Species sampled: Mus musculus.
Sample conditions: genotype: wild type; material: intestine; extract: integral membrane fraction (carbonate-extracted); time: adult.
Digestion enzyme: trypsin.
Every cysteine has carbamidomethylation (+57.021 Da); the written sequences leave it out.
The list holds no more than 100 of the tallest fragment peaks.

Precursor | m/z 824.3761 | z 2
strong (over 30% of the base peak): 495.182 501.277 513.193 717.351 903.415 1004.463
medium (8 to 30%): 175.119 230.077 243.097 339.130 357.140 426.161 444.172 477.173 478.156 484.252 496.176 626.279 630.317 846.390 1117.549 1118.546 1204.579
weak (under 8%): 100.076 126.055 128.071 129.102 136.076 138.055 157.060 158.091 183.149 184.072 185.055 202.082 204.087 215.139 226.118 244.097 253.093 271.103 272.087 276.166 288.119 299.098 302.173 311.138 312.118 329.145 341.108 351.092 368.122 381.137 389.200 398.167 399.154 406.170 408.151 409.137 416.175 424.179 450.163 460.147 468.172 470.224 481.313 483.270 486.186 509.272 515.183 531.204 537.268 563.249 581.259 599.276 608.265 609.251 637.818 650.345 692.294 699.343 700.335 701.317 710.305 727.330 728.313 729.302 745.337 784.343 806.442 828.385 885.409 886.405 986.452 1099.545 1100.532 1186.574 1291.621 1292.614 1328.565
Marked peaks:
501.277	y4
1004.463	y9
903.415	y8
717.351	y6
513.193	b5-H2O
357.140	b3
426.161	b4-H2O
444.172	b4
175.119	y1
1118.546	y10+i
1117.549	y10
1204.579	y11
626.279	b6-H2O
243.097	b2
630.317	y5
846.390	y7
339.130	b3-H2O
484.252	y4-NH3
230.077	DN internal
745.337	b7
276.166	y2
416.175	a4
226.118	PQ internal
531.204	b5
986.452	y9-H2O
728.313	b7-NH3
329.145	a3
202.082	NS internal
784.343	b8-H2O
1292.614	y12+i
886.405	y8-H2O+i
302.173	SLT internal
215.139	LT internal
885.409	y8-H2O
1186.574	y11-H2O
727.330	b7-H2O
699.343	y6-H2O
483.270	y4-H2O
1099.545	y10-H2O
828.385	y7-H2O
1291.621	y12
100.076	a1
158.091	y1-NH3
389.200	SSLT internal
184.072	NS-H2O internal
288.119	TGE internal
128.071	b1
Possible peptides:
- [+27.9949]-VDNSSLTGESEPQTR [85%]
- another sequence or form [15%]
Modified residues: formylation on the N-terminus
Elemental formula: C65H106N20O30
Theoretical neutral mass: 1646.7384 Da
Mass error: -0.4 ppm
Observed mass: 1646.738 Da